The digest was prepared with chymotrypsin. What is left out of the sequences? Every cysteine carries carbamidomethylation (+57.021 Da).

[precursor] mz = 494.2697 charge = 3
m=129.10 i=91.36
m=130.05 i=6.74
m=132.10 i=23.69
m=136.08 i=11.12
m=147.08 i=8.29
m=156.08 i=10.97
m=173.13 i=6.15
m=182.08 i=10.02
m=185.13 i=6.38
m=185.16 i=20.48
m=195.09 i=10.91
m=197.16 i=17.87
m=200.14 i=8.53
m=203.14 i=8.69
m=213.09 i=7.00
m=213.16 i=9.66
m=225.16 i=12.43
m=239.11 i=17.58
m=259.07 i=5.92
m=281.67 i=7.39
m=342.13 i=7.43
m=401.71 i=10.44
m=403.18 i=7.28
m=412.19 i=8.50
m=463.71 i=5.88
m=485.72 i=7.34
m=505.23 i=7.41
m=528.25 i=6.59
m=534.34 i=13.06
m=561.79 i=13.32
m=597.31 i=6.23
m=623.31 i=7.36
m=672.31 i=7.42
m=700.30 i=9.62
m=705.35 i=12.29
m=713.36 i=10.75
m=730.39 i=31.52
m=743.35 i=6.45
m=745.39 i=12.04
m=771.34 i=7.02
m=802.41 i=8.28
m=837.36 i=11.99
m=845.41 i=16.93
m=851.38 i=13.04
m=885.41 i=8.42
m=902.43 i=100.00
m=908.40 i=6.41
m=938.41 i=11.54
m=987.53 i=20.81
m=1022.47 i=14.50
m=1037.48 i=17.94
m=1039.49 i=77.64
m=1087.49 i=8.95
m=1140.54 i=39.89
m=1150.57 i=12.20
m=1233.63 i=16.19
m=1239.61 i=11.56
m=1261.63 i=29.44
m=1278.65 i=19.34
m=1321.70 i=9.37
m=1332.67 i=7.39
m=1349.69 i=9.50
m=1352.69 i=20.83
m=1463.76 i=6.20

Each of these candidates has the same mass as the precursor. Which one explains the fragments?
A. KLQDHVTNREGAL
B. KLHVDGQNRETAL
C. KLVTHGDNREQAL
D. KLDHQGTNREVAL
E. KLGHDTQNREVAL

KLVTHGDNREQAL, choice C. Looking at matched b and y ions, we get 6 for A, 6 for B, 11 for C, 7 for D and 6 for E.

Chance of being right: 90%
Ion assignments: 132.10 -> y1; 185.13 -> y2-H2O; 185.16 -> LV-CO internal; 195.09 -> HG internal; 203.14 -> y2; 213.16 -> LV internal; 225.16 -> b2-NH3; 239.11 -> TH internal; 281.67 -> b5-NH3(2+); 528.25 -> NREQ internal; 713.36 -> y6-NH3; 730.39 -> y6; 845.41 -> y7; 885.41 -> y8-NH3; 902.43 -> y8; 1022.47 -> y9-NH3; 1039.49 -> y9; 1140.54 -> y10; 1239.61 -> y11; 1261.63 -> b11-NH3; 1278.65 -> b11; 1321.70 -> a12; 1332.67 -> b12-NH3; 1349.69 -> b12; 1352.69 -> y12